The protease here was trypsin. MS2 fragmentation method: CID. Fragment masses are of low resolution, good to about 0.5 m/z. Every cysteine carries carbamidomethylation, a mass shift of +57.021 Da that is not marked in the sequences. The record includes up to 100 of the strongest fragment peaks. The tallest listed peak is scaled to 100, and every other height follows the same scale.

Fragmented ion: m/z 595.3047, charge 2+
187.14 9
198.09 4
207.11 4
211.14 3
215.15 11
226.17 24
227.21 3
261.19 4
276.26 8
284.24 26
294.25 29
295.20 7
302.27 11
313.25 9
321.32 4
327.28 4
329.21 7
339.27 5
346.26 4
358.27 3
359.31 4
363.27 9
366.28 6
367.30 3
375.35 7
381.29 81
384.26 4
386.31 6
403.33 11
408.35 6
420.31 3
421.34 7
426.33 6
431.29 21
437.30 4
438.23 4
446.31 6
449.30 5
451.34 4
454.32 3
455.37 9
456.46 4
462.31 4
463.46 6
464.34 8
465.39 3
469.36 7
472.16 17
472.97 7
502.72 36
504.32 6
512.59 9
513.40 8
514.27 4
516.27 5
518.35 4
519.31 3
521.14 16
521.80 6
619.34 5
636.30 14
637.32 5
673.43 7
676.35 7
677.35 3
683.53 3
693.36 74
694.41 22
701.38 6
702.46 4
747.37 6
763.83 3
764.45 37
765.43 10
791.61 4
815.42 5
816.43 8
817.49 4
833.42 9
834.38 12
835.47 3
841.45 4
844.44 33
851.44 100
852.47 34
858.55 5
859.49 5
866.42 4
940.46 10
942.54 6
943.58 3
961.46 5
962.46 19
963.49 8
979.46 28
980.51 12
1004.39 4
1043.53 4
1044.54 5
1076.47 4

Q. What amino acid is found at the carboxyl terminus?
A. Lysine, i.e. K.

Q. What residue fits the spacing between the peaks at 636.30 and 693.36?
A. That is a gap of 57.06, so it matches glycine (G) (residue mass 57.02).

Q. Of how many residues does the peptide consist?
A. 11 amino acid residues.

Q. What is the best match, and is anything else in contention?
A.
#1 LPQSAGFNNNK - 99%

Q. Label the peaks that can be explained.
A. 211.14 -> b2; 261.19 -> y2; 339.27 -> b3; 375.35 -> y3; 408.35 -> b4-H2O; 472.16 -> y4-NH3; 472.97 -> y4-NH3 isotope; 619.34 -> y5-NH3; 636.30 -> y5; 637.32 -> y5 isotope; 673.43 -> a7; 676.35 -> y6-NH3; 677.35 -> y6-NH3 isotope; 693.36 -> y6; 694.41 -> y6 isotope; 701.38 -> b7; 747.37 -> y7-NH3; 764.45 -> y7; 765.43 -> y7 isotope; 815.42 -> b8; 833.42 -> y8-H2O; 834.38 -> y8-NH3; 835.47 -> y8-NH3 isotope; 851.44 -> y8; 852.47 -> y8 isotope; 961.46 -> y9-H2O; 962.46 -> y9-NH3; 963.49 -> y9-NH3 isotope; 979.46 -> y9; 980.51 -> y9 isotope; 1043.53 -> b10; 1076.47 -> y10

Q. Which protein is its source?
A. Cytochrome c domain-containing protein (B9G79_13990, A0A1Z3NAV9, Bdellovibrio bacteriovorus), residues 81 to 91.

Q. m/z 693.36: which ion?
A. The ion y6 gives the peak at m/z 693.36; it corresponds to the last 6 residues (GFNNNK), charge 1+.

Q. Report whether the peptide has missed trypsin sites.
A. None were missed.

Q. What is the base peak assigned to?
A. You are looking at y8 at m/z 851.44, which corresponds to the last 8 residues (SAGFNNNK), charge 1+.